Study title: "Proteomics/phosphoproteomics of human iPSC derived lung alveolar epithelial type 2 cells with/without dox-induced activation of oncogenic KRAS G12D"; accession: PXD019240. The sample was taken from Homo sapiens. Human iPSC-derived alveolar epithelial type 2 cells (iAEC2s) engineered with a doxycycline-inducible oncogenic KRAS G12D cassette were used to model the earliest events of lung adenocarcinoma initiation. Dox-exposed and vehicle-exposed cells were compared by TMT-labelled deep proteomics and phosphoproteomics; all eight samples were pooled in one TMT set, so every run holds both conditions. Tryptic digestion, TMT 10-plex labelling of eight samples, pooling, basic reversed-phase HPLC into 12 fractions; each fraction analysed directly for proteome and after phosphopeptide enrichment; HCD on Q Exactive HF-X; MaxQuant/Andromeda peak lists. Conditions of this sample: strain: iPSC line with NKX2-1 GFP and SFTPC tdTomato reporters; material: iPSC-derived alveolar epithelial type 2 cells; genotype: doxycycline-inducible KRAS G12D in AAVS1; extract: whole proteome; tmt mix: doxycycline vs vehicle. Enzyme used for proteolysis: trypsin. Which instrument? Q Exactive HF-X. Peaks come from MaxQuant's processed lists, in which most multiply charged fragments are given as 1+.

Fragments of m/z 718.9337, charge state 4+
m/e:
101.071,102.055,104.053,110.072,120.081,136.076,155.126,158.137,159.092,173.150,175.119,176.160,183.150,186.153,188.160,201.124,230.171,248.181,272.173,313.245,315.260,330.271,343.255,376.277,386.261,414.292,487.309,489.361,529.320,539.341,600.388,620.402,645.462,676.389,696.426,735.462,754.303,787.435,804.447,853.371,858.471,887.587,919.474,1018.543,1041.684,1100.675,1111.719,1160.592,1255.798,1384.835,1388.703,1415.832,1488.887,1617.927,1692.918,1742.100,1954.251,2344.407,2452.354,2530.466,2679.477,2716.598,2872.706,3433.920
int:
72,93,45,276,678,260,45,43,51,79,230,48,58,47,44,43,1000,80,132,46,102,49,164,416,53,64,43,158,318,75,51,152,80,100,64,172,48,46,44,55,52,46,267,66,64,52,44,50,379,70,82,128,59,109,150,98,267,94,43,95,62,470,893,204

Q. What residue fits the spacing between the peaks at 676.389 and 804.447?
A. Difference 128.058, in line with glutamine (Q) (residue mass 128.059).

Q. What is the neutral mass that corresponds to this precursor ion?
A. Applying (m/z − 1.00728) × 4 yields 2871.706 Da.

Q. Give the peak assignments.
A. y1 (175.119); y3 (645.462); y5 (887.587); y9 (1255.798); y10 (1384.835); y11 (1742.100); y13 (1954.251); y16 (2344.407); y18 (2530.466); b1 (343.255); b2 (414.292); b3 (529.320); b4 (676.389); b5 (804.447); b6 (919.474); b7 (1018.543); b9 (1488.887); b10 (1617.927); a1 (315.260); p (2872.706); imm(Q) (101.071); imm(E) (102.055); imm(F) (120.081); whole tag (230.171)

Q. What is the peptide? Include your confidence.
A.
  [TMT6plex]-IADFQDVLK[TMT6plex]EPSIALEK[TMT6plex]LR, 99%